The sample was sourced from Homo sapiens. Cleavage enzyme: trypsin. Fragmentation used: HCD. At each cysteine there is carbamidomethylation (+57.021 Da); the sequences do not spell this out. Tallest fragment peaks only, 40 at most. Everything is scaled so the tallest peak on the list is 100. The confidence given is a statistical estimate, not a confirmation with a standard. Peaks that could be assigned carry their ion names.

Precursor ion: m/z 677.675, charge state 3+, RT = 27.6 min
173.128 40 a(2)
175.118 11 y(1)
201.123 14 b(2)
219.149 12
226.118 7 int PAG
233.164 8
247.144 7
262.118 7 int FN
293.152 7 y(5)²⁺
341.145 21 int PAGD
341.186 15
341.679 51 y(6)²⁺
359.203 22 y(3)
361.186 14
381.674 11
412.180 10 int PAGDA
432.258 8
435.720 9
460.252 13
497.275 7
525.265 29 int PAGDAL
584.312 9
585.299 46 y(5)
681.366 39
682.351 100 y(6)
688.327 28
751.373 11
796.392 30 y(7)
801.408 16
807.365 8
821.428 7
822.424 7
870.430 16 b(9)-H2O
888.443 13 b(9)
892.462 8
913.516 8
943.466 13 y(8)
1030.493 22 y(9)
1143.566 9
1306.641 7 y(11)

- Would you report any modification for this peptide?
  Yes. What should be reported: deamidation on Q16.

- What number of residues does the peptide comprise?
  The peptide has 19 residues.

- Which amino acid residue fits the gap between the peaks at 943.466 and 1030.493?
  Delta = 87.027; match: serine (S) (residue mass 87.032).

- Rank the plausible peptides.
  * SLPAGDALYLSFNPPQ[Deamidated]PSR (highly likely)
* SLPAGDALYLSFN[Deamidated]PPQPSR (less likely)

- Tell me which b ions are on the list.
  b2 and b9.